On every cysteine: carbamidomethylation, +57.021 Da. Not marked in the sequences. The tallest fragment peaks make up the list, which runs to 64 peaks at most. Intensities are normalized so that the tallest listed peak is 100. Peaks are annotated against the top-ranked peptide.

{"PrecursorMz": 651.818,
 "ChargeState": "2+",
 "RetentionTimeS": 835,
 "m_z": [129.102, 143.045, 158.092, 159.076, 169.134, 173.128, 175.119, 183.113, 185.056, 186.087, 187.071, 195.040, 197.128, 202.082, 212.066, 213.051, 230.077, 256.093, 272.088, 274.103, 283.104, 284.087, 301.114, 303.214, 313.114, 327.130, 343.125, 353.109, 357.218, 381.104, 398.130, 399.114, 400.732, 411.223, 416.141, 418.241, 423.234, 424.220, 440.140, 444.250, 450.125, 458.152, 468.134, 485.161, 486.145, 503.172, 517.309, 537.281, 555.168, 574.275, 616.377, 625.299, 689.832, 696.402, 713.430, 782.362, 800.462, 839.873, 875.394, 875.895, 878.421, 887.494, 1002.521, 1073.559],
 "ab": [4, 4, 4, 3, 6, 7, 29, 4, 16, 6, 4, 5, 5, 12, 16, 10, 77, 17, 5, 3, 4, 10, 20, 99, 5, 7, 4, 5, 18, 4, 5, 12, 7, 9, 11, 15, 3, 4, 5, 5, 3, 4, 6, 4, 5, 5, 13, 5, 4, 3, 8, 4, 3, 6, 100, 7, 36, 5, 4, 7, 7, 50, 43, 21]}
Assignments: [(175.119, "y1"), (303.214, "y2"), (418.241, "y3"), (517.309, "y4"), (616.377, "y5"), (713.430, "y6"), (357.218, "y6^2"), (800.462, "y7"), (400.732, "y7^2"), (887.494, "y8"), (444.250, "y8^2"), (1002.521, "y9"), (1073.559, "y10"), (537.281, "y10^2"), (230.077, "b2"), (301.114, "b3"), (416.141, "b4"), (503.172, "b5"), (158.092, "y1-NH3"), (696.402, "y6-NH3"), (212.066, "b2-H2O"), (213.051, "b2-NH3"), (283.104, "b3-H2O"), (284.087, "b3-NH3"), (398.130, "b4-H2O"), (399.114, "b4-NH3"), (485.161, "b5-H2O"), (486.145, "b5-NH3"), (202.082, "a2"), (159.076, "internal-AD-CO"), (169.134, "internal-PV-CO"), (186.087, "internal-NA"), (187.071, "internal-AD"), (197.128, "internal-PV"), (256.093, "internal-ADS-H2O"), (274.103, "internal-ADS"), (411.223, "internal-PVVD")]
Sequence: DNADSSPVVDKR, firm
Share of listed intensity explained: 83%
Source protein: Kinectin (KTN1, Q86UP2)
Position in protein: 238-249
Organism: Homo sapiens

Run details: Sample: Homo sapiens. Fragmented using HCD.